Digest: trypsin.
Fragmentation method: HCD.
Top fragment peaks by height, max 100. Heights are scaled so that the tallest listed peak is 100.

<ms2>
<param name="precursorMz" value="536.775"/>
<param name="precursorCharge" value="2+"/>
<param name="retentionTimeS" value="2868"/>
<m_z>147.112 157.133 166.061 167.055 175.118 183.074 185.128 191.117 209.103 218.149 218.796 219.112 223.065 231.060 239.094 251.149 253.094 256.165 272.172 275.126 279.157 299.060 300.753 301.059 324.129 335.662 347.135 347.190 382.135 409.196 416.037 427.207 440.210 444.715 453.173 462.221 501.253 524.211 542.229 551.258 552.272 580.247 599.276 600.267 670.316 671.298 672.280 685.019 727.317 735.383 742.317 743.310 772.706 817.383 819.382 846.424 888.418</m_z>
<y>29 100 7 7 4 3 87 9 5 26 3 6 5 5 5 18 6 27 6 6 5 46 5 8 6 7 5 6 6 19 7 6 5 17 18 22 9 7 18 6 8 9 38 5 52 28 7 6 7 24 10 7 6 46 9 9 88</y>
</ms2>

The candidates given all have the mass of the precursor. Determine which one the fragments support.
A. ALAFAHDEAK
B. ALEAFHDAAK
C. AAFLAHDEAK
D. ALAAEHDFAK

A
Match counts for b and y ions: 14 for A, 6 for B, 8 for C and 9 for D.

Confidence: near certain, 99%
Fragment ions: [(157.133, "a2"), (888.418, "y8"), (185.128, "b2"), (670.316, "y6"), (817.383, "y7"), (599.276, "y5"), (147.112, "y1"), (256.165, "b3"), (218.149, "y2"), (462.221, "y4"), (409.196, "y7++"), (453.173, "int. AHDE"), (444.715, "y8++"), (501.253, "y9++"), (191.117, "int. AF-CO"), (335.662, "y6++"), (427.207, "int. AFAH"), (382.135, "int. HDE"), (219.112, "int. AF"), (347.190, "y3"), (324.129, "int. AHD"), (253.094, "int. HD"), (209.103, "int. AH")]